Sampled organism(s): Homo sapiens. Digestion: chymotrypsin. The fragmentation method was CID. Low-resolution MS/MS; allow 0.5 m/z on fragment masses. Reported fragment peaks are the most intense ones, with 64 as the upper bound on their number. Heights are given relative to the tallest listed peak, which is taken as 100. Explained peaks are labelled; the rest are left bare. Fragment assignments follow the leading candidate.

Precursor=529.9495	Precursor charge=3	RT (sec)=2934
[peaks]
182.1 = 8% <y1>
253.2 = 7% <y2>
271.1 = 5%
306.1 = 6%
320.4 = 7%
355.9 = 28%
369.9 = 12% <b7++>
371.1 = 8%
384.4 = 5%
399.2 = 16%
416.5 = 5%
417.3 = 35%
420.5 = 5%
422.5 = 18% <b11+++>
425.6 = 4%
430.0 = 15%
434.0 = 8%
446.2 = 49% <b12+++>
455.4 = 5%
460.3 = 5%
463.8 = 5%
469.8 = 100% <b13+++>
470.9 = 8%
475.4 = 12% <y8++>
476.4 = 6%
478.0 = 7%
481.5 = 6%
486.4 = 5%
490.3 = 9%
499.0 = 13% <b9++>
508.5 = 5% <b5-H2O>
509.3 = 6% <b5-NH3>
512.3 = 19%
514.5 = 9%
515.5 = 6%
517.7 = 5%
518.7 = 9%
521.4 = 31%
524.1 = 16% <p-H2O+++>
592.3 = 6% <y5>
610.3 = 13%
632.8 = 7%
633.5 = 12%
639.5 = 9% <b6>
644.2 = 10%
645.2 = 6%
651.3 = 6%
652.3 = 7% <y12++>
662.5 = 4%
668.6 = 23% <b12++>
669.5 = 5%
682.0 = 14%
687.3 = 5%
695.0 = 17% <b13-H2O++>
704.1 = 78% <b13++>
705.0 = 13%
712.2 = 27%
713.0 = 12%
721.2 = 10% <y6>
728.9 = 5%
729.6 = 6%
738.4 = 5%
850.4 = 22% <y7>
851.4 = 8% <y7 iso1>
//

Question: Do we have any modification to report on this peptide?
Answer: No, none to report.

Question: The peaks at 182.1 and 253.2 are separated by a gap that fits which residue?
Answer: Taking the difference yields 71.1, in agreement with alanine (A), residue mass 71.0.

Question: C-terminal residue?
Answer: The residue is tyrosine (Y).

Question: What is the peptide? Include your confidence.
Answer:
#1 RKLAGLVEEMHAAY [very high, 99%]

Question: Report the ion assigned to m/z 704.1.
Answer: m/z 704.1 = b13++; the first 13 residues (RKLAGLVEEMHAA), charge 2+.

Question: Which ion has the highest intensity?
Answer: m/z 469.8 is assigned as b13+++, that is, the first 13 residues (RKLAGLVEEMHAA), charge 3+.

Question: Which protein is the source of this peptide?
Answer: Phosphatidylcholine-sterol acyltransferase (LCAT, P04180), residues 182 to 195.

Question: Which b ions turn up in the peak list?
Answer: b6, b7, b9, b11, b12 and b13.